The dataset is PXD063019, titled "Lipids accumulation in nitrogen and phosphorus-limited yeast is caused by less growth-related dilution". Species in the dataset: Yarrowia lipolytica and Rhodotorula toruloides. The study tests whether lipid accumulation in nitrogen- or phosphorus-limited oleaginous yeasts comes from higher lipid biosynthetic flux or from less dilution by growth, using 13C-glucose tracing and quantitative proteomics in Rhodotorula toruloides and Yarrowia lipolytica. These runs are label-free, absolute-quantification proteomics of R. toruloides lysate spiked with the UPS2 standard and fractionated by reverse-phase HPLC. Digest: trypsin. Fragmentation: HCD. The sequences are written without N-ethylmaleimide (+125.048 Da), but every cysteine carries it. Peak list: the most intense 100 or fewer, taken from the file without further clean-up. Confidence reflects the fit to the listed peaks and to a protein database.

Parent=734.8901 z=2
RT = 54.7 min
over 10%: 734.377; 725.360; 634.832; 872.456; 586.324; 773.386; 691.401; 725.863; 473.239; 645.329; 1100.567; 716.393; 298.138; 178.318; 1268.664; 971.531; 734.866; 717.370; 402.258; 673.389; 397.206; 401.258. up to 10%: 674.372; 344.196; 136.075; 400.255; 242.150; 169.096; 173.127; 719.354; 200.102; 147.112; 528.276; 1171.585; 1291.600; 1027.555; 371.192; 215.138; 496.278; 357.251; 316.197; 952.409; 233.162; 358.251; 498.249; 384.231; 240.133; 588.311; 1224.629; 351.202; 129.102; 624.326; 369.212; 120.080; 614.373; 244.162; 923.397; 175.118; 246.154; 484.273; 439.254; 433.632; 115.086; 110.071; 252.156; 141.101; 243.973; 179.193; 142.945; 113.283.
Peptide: SLPAEVVQGVNEAR, very high, 99%
Monoisotopic mass: 1467.7682 Da
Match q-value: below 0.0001
Marked peaks:
173.13,a2
175.12,y1
246.15,y2
298.14,int. PAE
351.20,b4-H2O
369.21,b4
397.21,int. PAEV
496.28,int. PAEVV
498.25,b5
588.31,y5
634.83,y12 2+
645.33,y6
773.39,y7
872.46,y8
971.53,y9
1100.57,y10
1268.66,y12